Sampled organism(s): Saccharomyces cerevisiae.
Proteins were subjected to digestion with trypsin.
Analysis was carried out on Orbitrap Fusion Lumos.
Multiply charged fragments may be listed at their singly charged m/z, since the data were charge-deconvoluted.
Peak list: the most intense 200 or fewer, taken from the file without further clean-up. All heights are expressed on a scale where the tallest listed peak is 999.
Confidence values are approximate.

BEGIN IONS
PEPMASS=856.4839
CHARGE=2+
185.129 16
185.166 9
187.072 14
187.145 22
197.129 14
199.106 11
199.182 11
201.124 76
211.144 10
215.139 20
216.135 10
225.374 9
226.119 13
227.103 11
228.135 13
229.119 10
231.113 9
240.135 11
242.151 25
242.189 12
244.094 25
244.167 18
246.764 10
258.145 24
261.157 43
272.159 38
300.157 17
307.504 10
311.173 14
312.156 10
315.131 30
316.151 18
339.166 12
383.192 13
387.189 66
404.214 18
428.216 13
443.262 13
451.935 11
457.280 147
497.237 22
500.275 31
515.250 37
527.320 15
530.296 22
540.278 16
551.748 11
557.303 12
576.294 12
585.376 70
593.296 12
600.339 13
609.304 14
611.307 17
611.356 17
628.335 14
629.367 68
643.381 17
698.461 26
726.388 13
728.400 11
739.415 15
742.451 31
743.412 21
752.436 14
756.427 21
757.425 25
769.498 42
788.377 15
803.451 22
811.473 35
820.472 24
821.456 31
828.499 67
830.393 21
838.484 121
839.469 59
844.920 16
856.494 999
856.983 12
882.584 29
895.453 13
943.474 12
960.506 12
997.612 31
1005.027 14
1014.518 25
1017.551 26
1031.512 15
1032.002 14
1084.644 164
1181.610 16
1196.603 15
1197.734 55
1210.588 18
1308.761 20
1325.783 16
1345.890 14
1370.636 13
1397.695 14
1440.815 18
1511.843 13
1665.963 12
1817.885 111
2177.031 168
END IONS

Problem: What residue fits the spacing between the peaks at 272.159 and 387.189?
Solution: The spacing of 115.030 matches aspartate (D), whose residue mass is 115.027.

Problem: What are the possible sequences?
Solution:
* SLADQISDIAIKPVNK, 99%

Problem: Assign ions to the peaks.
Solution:
  201.124 b2
  244.167 a3
  261.157 y2
  272.159 b3
  300.157 LAD internal
  311.173 PVN internal
  315.131 ADQ internal
  316.151 ISD internal
  387.189 b4
  428.216 LADQ internal
  457.280 y4
  497.237 b5-18
  515.250 b5
  585.376 y5
  600.339 a6
  611.307 b6-17
  628.335 b6
  698.461 y6
  756.427 y14^2+
  769.498 y7
  830.393 b8
  856.494 precursor^2+
  882.584 y8
  943.474 b9
  997.612 y9
  1014.518 b10
  1084.644 y10
  1197.734 y11
  1308.761 y12-17
  1325.783 y12
  1440.815 y13
  1511.843 y14

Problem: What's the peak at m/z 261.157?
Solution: m/z 261.157 corresponds to y2, i.e. the last 2 residues (NK), charge 1+.